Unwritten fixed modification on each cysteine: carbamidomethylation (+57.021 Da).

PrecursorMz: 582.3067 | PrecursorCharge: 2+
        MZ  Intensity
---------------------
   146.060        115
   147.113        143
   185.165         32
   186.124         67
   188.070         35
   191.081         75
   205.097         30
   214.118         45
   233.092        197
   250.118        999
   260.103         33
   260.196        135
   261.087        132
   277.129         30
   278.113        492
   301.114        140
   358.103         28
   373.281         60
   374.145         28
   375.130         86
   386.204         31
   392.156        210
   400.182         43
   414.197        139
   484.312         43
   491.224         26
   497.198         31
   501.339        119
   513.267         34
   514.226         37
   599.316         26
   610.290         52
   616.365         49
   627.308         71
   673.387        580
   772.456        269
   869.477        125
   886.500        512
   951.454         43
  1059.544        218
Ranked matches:
#1 NYNVGDQIIK (firm)
Theoretical neutral mass: 1162.5982 Da; Error: +0.5 ppm; Intensity explained: 80%; Backbone bonds with an ion: 8 of 9; Organism: Caenorhabditis elegans; Stretches of unproven order: N1-Y2
Peak assignments: a2 = 250.12, y6 = 673.39, y8 = 886.50, b2 = 278.11, y7 = 772.46, b3 = 392.16, y1 = 147.11, internal GDQ = 301.11, internal GDQI = 414.20, y2 = 260.20, b2-17 = 261.09, y8-17 = 869.48, y4 = 501.34, b3-17 = 375.13, internal NV-28 = 186.12, y3 = 373.28, y5 = 616.37, internal NV = 214.12, internal VGDQ = 400.18, y4-17 = 484.31, b2-18 = 260.10, b3-18 = 374.15, b4 = 491.22

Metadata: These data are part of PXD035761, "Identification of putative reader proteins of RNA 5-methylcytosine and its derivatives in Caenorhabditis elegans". Derived from Caenorhabditis elegans. Experimental condition: material: whole worm lysate, RNA bait pulldown; time: gravid adult; medium: NGM plates with E. coli HB101. Digestion: trypsin. The spectra were recorded on Q Exactive. The peak lists were processed by MaxQuant, which moves fragments of known charge to their 1+ m/z.